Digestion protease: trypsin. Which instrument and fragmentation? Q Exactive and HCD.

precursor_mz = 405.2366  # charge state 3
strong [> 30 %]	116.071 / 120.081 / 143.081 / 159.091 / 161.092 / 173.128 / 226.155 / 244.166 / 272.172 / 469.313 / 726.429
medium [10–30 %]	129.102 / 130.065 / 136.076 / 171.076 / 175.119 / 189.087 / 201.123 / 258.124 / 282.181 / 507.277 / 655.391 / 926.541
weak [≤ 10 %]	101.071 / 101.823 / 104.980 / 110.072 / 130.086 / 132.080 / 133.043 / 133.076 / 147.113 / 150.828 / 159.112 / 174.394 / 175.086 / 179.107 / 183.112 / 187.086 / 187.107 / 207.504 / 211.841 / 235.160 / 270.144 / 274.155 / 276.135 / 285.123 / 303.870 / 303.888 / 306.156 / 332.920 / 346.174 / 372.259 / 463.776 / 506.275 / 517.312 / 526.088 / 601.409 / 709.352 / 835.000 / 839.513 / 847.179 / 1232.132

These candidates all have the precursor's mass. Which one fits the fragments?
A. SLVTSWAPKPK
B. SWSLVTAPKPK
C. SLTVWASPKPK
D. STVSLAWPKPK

D fits best. Ion matches (b and y): 7 for A, 5 for B, 6 for C and 11 for D.

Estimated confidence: confident, 99%
Fragment assignments: y1-H2O (129.102) | y1-NH3 (130.086) | y1 (147.113) | immonium W (159.091) | a2 (161.092) | b2-H2O (171.076) | b2 (189.087) | y2-H2O (226.155) | y4 2+ (235.160) | y2 (244.166) | b3-H2O (270.144) | y3 (372.259) | y8 2+ (463.776) | y4 (469.313) | y5 (655.391) | y6 (726.429) | y7 (839.513) | y8 (926.541)